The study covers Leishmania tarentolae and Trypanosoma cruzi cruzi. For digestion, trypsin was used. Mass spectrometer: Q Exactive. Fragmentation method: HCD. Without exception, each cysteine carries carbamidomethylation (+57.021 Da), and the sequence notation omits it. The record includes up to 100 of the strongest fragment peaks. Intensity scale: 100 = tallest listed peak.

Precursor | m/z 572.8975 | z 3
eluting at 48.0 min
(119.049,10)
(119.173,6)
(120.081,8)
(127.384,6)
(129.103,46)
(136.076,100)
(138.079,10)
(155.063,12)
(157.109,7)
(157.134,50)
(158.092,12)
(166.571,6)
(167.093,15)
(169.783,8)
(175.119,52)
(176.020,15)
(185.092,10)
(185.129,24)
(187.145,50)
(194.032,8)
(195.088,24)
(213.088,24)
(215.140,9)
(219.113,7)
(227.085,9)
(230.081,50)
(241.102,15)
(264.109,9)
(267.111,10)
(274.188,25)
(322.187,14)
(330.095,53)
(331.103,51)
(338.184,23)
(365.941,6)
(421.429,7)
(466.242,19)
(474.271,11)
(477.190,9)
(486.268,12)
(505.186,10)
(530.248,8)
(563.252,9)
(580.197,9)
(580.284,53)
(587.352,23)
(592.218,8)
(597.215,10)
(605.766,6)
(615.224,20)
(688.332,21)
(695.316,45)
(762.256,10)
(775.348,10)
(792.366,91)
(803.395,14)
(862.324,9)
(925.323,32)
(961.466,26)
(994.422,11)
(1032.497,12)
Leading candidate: YM[Oxidation]GHSMSDPDNQYR [95%]; YMGHSM[Oxidation]SDPDNQYR [5%]
The fragments leave the site open.
Theoretical neutral mass: 1715.6668 Da | Mass error: +2.2 ppm | Cleavages seen: 9 of 13 | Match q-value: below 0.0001 | Source protein: pyruvate dehydrogenase (acetyl-transferring) (LtaPh_1813400, A0A640KF87) | Protein's organism: Leishmania tarentolae | Precursor neutral mass: 1715.671 Da | Order not shown by the fragments: Y1-H4, S7-D8
Fragment assignments, assuming the first: 175.12 [y1] | 338.18 [y2] | 466.24 [y3] | 580.28 [y4] | 695.32 [y5] | 792.37 [y6] | 994.42 [y8] | 505.19 [b4] | 592.22 [b5] | 925.32 [b8] | 157.11 [y1-H2O] | 158.09 [y1-NH3] | 563.25 [y4-NH3] | 775.35 [y6-NH3] | 477.19 [a4] | 136.08 [imm(Y)]